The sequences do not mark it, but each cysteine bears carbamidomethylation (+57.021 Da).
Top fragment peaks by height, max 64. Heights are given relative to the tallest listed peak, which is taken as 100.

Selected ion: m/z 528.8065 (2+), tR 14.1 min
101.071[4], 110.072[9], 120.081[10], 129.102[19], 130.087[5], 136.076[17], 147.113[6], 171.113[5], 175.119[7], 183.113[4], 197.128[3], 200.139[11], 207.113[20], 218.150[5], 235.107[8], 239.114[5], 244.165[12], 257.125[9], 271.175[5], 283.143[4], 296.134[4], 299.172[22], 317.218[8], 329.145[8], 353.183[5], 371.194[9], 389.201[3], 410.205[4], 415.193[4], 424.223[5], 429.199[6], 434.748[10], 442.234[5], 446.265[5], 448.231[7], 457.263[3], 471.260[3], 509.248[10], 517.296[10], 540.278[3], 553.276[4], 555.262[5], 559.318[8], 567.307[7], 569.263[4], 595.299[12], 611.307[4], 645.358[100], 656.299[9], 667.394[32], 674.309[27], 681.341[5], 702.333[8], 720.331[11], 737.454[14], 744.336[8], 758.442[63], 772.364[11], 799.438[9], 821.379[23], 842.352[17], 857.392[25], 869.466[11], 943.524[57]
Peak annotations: [(147.113, "y1"), (218.150, "y2"), (317.218, "y3"), (446.265, "y4"), (517.296, "y5"), (645.358, "y7"), (758.442, "y8"), (943.524, "y10"), (171.113, "b2"), (299.172, "b3"), (129.102, "y1-H2O"), (130.087, "y1-NH3"), (200.139, "y2-H2O"), (869.466, "y9-NH3"), (434.748, "y9-H2O^2+"), (271.175, "a3"), (329.145, "internal GAAE"), (371.194, "internal AAEV"), (101.071, "Q immonium")]
First choice: IGQLGAAEVAK
Est. probability: 99%
Formula: C46H81N13O15 | Precursor error: +0.9 ppm | Explained intensity: 47% | Protein: Glucokinase (PPAR00522_LOCUS4060, A0A7S0UVV6) | Location: 371-381 | Precursor neutral mass: 1055.598 Da | Residues the ladder does not order: G5-A6

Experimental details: The biological source of the sample is Polytomella sp. SAG 198.80. The study asks which metabolic pathways let the non-photosynthetic green alga Polytomella sp. assimilate butyrate, a volatile fatty acid found in dark fermentation effluents. Cells were grown on acetate or butyrate at 1 gC/L, sampled in exponential phase and compared by label-free quantitative proteomics, with three biological replicates per carbon source. Experimental condition: strain: SAG 198.80; material: cells; medium: HAP medium with acetate (1 gC/L); time: exponential growth phase. Proteolysis: trypsin. Measured on Q Exactive HF.